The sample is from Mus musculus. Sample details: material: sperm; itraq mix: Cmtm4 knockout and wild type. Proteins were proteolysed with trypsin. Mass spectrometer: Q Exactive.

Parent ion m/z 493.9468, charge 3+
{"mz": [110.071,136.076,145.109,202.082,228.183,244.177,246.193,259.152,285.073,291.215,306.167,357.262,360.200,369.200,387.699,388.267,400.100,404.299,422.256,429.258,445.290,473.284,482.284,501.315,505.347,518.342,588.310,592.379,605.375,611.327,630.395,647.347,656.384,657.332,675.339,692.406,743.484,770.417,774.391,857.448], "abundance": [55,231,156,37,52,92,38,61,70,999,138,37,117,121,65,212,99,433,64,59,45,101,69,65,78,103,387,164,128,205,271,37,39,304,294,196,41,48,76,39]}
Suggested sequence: [+144.1021]-NTLDSISSNIK[+144.1021]
Est. probability: 99%
Alternatives: none
Monoisotopic mass: 1478.8184 Da
Share of listed intensity explained: 61%
Backbone bonds with an ion: 10 of 10
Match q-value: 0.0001
Organism: Mus musculus
Order not fixed by the main ion series: none
Matched peaks: 291.22 = y1 +K[+144.1021], 404.30 = y2 +I, 518.34 = y3 +N, 605.38 = y4 +S, 692.41 = y5 +S, 259.15 = b1 +[+144.1021]-N, 360.20 = b2 +T, 473.28 = b3 +L, 588.31 = b4 +D, 675.34 = b5 +S, 501.32 = y3-NH3, 657.33 = b5-H2O, 770.42 = b6-H2O, 857.45 = b7-H2O, 445.29 = a3, 647.35 = a5, 202.08 = int(SN), 145.11 = whole tag